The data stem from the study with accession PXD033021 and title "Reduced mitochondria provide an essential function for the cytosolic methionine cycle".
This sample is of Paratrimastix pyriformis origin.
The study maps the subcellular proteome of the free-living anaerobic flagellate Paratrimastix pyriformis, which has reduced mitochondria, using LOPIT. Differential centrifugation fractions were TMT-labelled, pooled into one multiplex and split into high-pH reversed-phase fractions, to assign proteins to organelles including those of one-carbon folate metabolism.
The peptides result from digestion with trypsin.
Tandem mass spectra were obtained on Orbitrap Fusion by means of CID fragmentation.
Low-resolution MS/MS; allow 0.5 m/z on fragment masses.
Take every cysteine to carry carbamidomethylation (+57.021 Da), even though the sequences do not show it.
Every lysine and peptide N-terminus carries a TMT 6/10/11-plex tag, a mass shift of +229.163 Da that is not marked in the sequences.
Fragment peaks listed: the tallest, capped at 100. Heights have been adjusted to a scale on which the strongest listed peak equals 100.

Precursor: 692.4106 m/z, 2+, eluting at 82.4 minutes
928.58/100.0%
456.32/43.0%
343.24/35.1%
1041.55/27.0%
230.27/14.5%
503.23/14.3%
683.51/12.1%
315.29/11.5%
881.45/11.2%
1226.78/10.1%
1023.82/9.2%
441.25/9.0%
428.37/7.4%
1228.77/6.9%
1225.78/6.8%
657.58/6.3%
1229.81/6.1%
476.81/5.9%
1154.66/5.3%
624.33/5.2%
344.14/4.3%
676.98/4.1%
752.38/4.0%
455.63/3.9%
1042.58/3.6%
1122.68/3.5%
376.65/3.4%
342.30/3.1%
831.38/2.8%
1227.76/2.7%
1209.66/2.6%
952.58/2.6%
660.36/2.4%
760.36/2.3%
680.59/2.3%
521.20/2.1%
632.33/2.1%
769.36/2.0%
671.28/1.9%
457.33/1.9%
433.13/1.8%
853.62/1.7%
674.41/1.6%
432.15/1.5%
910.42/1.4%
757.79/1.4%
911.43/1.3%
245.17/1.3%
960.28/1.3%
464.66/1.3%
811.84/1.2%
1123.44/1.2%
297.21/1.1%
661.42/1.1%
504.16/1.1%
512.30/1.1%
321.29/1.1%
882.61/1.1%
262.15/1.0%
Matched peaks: a1 315.29, b1 343.24, a2 428.37, b2 456.32, b2 M+1 457.33, y5 503.23, y5 M+1 504.16, y10++ 521.20, b4 624.33, y6 632.33, prec-H2O++ 683.51, b5 752.38, y7 760.36, y8 831.38, b6 881.45, b6 M+1 882.61, y9 928.58, b7 952.58, b8 1023.82, y10 1041.55, y10 M+1 1042.58, b9 1122.68, b10 1209.66
Call: LLPAQEAAVSR (0.99)
PTMs: only the fixed ones
Formula: C58[13C]4H107N16[15N]O18
Calculated monoisotopic mass: 1382.8085 Da
Precursor mass error: -1.3 ppm
Bond coverage: 10 of 10
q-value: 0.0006
Source protein: Uncharacterized protein (PAPYR_10120, A0ABQ8UCE1)
Protein positions: 245-255
Organism: Paratrimastix pyriformis
Stretches of unproven order: none